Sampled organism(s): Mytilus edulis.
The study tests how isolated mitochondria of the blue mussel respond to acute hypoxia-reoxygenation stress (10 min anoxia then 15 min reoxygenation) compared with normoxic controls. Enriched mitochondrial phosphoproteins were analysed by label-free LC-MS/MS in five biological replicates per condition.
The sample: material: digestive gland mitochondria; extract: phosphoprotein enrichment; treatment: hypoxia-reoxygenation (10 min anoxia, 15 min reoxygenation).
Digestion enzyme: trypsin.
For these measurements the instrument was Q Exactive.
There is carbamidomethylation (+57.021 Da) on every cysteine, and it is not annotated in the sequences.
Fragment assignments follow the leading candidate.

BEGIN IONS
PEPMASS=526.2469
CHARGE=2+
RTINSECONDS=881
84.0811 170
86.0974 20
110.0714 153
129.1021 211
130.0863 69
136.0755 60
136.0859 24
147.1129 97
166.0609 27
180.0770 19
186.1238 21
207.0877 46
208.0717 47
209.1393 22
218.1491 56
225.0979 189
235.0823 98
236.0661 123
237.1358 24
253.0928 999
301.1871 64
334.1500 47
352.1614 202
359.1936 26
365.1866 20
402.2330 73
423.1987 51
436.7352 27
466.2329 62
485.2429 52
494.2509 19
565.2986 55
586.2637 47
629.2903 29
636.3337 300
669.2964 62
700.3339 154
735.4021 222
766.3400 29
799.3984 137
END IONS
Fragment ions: [(84.0811, "imm(K-NH3)"), (110.0714, "imm(H)"), (129.1021, "y_1-H2O"), (130.0863, "y_1-NH3"), (136.0755, "imm(Y)"), (147.1129, "y_1"), (209.1393, "HV-CO internal"), (218.1491, "y_2"), (225.0979, "a_2"), (235.0823, "b_2-H2O"), (237.1358, "HV internal"), (253.0928, "b_2"), (301.1871, "y_3-CH4SO"), (334.1500, "b_3-H2O"), (352.1614, "b_3"), (365.1866, "y_3"), (402.2330, "y_4-CH4SO"), (423.1987, "b_4"), (466.2329, "y_4"), (494.2509, "p-CH4SO²⁺"), (565.2986, "y_5-CH4SO"), (586.2637, "b_5"), (629.2903, "y_5"), (636.3337, "y_6-CH4SO"), (669.2964, "b_6-H2O"), (700.3339, "y_6"), (735.4021, "y_7-CH4SO"), (799.3984, "y_7")]
Match: DHVAYTM[Oxidation]AK
Confidence: 99%
Elemental formula: C45H70N12O15S
Precursor mass error: -1.1 ppm
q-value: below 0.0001
Protein match: Hydroxysteroid dehydrogenase-like protein 2 (MEDL_53305, A0A8S3U654)
Taxon: Mytilus edulis
Neutral mass: 1050.479 Da
Order taken from the database: D1-H2